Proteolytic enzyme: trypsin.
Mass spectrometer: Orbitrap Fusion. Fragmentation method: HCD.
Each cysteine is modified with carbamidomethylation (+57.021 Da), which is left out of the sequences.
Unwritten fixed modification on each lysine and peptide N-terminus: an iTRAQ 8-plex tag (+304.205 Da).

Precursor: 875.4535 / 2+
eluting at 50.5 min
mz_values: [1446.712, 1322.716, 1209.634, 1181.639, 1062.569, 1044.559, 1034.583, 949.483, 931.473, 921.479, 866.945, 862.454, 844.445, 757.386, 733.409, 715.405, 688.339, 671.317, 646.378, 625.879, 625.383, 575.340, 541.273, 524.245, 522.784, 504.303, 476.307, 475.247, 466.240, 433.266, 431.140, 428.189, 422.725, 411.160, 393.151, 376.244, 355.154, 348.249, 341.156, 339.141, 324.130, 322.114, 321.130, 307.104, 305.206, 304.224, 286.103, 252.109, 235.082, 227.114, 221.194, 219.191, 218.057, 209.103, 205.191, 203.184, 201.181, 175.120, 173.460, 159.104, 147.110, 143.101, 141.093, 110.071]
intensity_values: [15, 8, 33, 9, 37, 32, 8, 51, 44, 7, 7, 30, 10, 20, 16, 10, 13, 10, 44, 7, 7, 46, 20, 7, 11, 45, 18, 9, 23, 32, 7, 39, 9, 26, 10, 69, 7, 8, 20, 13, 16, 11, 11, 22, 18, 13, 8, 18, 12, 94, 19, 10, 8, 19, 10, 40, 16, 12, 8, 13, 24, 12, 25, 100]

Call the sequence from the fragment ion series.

Precursor neutral mass is 1748.892 Da (m/z 875.4535, charge state 2+).

y series, C-terminal end first, starting from the mass of water plus a proton (19.018):
y2 227.114: +208.096 = perhaps A + H (order unknown)
y3 341.156: +114.042 = N
y4 428.189: +87.033 = S
y5 541.273: +113.084 = L/I
y6 688.339: +147.066 = F
What is left from the last y ion to MH+: 1061.56 = an unassigned stretch

b ladder from the N-terminus, baseline proton = 1.007:
b1 376.244: +375.237 = A with the terminal +304.21
b2 433.266: +57.022 = G
b3 504.303: +71.037 = A
b4 575.340: +71.037 = A
b5 646.378: +71.038 = A
b6 733.409: +87.031 = S
b7 862.454: +129.045 = E
b8 949.483: +87.029 = S
b9 1062.569: +113.086 = L/I
b10 1209.634: +147.065 = F
b11 1322.716: +113.082 = L/I

Together the steps give AGAAASESLFLSN<208.096>, with each open stretch written as its mass. L stands for leucine or isoleucine, which have the same mass.

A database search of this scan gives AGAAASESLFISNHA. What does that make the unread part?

HA accounts for the 208.096 gap (calc. 208.096).
Total: 1748.900 Da calculated, 1748.892 Da from the precursor.

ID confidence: high, 99%
Peak identities:
- 227.11: y2
- 341.16: y3
- 428.19: y4
- 541.27: y5
- 688.34: y6
- 376.24: b1
- 433.27: b2
- 504.30: b3
- 575.34: b4
- 646.38: b5
- 733.41: b6
- 862.45: b7
- 949.48: b8
- 1062.57: b9
- 1209.63: b10
- 1322.72: b11
- 209.10: y2-H2O
- 324.13: y3-NH3
- 411.16: y4-NH3
- 524.25: y5-NH3
- 671.32: y6-NH3
- 715.41: b6-H2O
- 844.45: b7-H2O
- 931.47: b8-H2O
- 1044.56: b9-H2O
- 348.25: a1
- 476.31: a3
- 1181.64: a10
- 866.95: parent-NH3 2+
- 252.11: internal NH
- 321.13: internal SNH-H2O
- 339.14: internal SNH
- 110.07: immonium H